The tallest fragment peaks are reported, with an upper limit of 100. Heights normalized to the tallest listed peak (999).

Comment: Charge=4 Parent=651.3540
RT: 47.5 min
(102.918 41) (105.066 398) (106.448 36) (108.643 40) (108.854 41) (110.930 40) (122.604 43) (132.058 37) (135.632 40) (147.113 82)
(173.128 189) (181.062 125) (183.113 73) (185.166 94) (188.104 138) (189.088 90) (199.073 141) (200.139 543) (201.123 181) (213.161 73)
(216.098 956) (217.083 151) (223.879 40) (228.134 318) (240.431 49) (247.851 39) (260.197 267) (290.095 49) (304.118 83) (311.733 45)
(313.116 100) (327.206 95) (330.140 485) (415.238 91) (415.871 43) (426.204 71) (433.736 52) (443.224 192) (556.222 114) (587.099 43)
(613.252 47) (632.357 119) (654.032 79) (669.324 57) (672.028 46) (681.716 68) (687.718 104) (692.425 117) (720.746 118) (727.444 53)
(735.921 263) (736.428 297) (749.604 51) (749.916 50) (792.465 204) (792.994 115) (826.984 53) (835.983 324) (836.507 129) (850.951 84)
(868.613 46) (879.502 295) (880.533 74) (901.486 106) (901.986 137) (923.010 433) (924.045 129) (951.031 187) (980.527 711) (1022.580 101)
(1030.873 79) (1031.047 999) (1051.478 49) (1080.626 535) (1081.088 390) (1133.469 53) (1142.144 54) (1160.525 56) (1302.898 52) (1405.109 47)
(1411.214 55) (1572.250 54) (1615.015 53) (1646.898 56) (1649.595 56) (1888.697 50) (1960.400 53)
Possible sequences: {"SQNIVTDSSSLSAEAIRQRLADLK": "highly likely"}
Modified residues: none | Formula: C108H188N34O40 | Calculated mass: 2601.3722 Da | Precursor error: +5.6 ppm | Cleavages seen: 12 of 23 | Taxon: Homo sapiens | Observed mass: 2601.387 Da
Explained peaks: 147.11: y1, 173.13: internal VT-CO, 183.11: internal VT-H2O, 185.17: internal IV-CO, 188.10: a2, 189.09: internal TD-CO, 199.07: b2-NH3, 200.14: internal NI-CO, 201.12: internal VT, 213.16: internal IV, 216.10: b2, 217.08: internal TD, 228.13: internal NI, 260.20: y2, 313.12: b3-NH3, 330.14: b3, 426.20: b4-NH3, 443.22: b4, 735.92: y13++, 736.43: y13++ isotope, 792.47: y14++, 826.98: y15-H2O++, 835.98: y15++, 879.50: y16++, 923.01: y17++, 980.53: y18++, 1031.05: y19++

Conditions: The sample derives from Homo sapiens. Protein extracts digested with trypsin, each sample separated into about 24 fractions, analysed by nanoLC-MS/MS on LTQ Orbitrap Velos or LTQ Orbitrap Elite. Enzyme: trypsin. The data were collected using HCD fragmentation.